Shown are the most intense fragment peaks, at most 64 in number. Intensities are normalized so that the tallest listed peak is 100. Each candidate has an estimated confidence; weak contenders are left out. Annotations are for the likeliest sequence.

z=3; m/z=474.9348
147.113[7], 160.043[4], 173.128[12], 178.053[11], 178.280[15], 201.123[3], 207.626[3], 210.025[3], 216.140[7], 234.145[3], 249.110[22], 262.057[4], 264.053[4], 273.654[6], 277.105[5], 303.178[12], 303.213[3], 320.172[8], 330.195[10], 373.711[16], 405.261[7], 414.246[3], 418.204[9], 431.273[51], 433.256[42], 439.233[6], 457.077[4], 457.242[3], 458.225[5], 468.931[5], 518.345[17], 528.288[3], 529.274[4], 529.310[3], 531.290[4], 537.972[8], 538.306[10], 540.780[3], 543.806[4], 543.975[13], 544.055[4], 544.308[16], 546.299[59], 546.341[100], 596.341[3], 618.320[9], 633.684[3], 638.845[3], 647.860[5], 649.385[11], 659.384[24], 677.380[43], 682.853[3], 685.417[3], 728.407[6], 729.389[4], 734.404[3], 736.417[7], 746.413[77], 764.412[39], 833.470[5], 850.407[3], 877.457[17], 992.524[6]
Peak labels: 546.341: b4, 746.413: y6, 546.299: y4, 431.273: y3, 677.380: b5, 433.256: b3, 764.412: b6, 659.384: y5, 877.457: y7, 518.345: a4, 373.711: y6(2+), 173.128: internal SI-CO, 649.385: a5, 330.195: y5(2+), 320.172: b2, 216.140: y3(2+), 405.261: a3, 147.113: y1, 736.417: a6, 992.524: b8, 273.654: y4(2+), 439.233: y7(2+), 728.407: y6-H2O, 468.931: precursor-H2O(3+), 729.389: y6-NH3, 543.806: y9-NH3(2+), 529.274: y4-NH3, 207.626: y3-NH3(2+), 529.310: b4-NH3, 638.845: b10(2+), 201.123: internal SI, 528.288: y4-H2O, 414.246: y3-NH3, 303.213: y2
Ranked matches:
1) RYLLMSIDQRK [almost certain]
Theoretical neutral mass: 1421.7813 Da
Backbone bonds with an ion: 9 of 10
Source protein: Small ribosomal subunit protein uS15m (MRPS15, P82914)
Location: 154-164
Order taken from the database: R1-Y2

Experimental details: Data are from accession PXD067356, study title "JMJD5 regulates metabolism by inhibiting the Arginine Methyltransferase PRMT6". Species listed for the study: Homo sapiens and Mus musculus. Conditions of this sample: genotype: JMJD5 wild type. Digestion protease: trypsin. Note that the data were acquired on Orbitrap Fusion Lumos with HCD fragmentation.